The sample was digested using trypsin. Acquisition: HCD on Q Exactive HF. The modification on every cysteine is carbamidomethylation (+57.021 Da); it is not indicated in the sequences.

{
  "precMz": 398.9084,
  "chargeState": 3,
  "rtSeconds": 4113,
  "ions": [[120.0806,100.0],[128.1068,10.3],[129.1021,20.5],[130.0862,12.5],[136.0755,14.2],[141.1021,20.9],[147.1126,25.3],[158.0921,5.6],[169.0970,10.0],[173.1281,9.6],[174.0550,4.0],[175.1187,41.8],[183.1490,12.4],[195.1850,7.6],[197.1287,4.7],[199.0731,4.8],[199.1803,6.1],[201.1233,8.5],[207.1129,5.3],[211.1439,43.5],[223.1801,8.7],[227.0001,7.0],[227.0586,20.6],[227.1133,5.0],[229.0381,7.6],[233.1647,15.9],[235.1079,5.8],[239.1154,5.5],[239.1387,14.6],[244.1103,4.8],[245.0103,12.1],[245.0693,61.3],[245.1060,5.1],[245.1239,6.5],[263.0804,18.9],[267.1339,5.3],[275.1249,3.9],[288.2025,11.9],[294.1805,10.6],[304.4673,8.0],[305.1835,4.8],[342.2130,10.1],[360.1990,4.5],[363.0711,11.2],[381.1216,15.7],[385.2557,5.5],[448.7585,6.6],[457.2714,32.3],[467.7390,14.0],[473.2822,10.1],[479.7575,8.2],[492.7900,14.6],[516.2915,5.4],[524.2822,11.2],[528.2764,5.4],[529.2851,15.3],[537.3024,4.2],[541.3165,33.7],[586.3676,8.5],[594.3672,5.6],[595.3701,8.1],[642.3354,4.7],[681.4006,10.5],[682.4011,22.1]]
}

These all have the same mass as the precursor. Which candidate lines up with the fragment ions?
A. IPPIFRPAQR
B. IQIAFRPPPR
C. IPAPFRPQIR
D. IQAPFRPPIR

The answer is C. The matched b and y ions number 4 for A, 2 for B, 7 for C and 4 for D.

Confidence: 0.99
Peak identities: 175.1187 is y1; 288.2025 is y2; 457.2714 is y7++; 305.1835 is y7+++; 492.7900 is y8++; 541.3165 is y9++; 211.1439 is b2; 682.4011 is b6; 158.0921 is y1-NH3; 448.7585 is y7-NH3++; 183.1490 is a2; 529.2851 is int(FRPQ); 120.0806 is immonium F